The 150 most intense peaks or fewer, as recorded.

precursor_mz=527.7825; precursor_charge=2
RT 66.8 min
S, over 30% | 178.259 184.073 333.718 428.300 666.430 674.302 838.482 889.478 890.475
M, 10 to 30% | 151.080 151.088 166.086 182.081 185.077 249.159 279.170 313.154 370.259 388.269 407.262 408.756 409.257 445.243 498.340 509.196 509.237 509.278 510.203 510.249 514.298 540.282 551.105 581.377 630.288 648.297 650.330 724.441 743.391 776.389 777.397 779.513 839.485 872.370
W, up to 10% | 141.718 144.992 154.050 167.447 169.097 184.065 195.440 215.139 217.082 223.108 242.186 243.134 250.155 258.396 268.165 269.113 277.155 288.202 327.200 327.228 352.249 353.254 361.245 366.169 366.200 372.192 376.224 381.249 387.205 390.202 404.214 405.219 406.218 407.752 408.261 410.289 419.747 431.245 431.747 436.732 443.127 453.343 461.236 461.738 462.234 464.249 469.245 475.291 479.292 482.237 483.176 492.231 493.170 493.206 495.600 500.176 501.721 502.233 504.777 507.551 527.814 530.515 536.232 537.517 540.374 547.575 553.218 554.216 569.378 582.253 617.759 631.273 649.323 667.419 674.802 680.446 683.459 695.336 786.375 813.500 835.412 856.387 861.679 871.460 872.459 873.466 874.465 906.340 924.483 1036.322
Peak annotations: 166.086 = y(1) | 279.170 = y(2) | 407.262 = y(3) | 667.419 = y(5) | 724.441 = y(6) | 838.482 = y(7) | 419.747 = y(7)++ | 217.082 = b(2) | 648.297 = b(6) | 776.389 = b(7) | 889.478 = b(8) | 445.243 = b(8)++ | 630.288 = b(6)-H2O | 631.273 = b(6)-NH3 | 871.460 = b(8)-H2O | 872.459 = b(8)-NH3 | 436.732 = b(8)-NH3++ | 408.261 = y(3) iso1 | 777.397 = b(7) iso1 | 839.485 = y(7) iso1 | 873.466 = b(8)-NH3 iso1 | 890.475 = b(8) iso1
Top candidate: SENGFIKIF [0.99]
Mods: none
Elemental formula: C50H75N11O14
Theoretical neutral mass: 1053.5495 Da
Precursor mass error: +0.9 ppm
Share of listed intensity explained: 25%
Bonds covered: 6 of 8
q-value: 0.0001
Protein: Mitogen-activated protein kinase kinase kinase 5 (MAP3K5, Q99683)
Position in protein: 745-753
Observed mass: 1053.550 Da
Order not shown by the fragments: S1-E2, F5-I6

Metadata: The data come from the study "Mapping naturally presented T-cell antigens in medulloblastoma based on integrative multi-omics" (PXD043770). The biological source of the sample is Homo sapiens. Sample details: material: brain tumor tissue; clinical group: medulloblastoma; extract: HLA class I immunoprecipitation (W6/32). Peptides analyzed as is, no protease digest. How were the spectra acquired? On Orbitrap Fusion Lumos, using CID.